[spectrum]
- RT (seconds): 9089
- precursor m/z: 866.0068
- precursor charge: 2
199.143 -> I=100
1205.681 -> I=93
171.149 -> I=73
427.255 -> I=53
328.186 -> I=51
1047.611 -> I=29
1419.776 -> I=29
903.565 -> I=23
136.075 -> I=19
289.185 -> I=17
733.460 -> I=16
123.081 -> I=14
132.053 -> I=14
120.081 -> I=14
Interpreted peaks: 120.08: immonium F; 171.15: a2; 199.14: b2; 289.19: y3; 328.19: int(VLD); 427.26: b4; 733.46: y7; 903.57: y9; 1047.61: y11; 1205.68: y13; 1419.78: y15
Top candidate: VVLDVGTGSGILALFAAK
Reliability: 0.90
Mods: none
Molecular formula: C80H135N19O23
Calculated monoisotopic mass: 1729.9978 Da
Precursor mass error: +0.7 ppm
Cleavages seen: 8 of 17
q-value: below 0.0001
Measured neutral mass: 1729.999 Da
Order taken from the database: G6-T7, G8-S9, G10-I11, L12-F15, A16-K18

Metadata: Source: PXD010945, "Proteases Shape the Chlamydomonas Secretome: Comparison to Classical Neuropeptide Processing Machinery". Species: Chlamydomonas reinhardtii. Recorded for this sample: material: soluble secretome of mating gametes; extract: SDS-PAGE gel slice, tryptic digest. Proteins were proteolysed with trypsin. Note that the instrument was Orbitrap Fusion.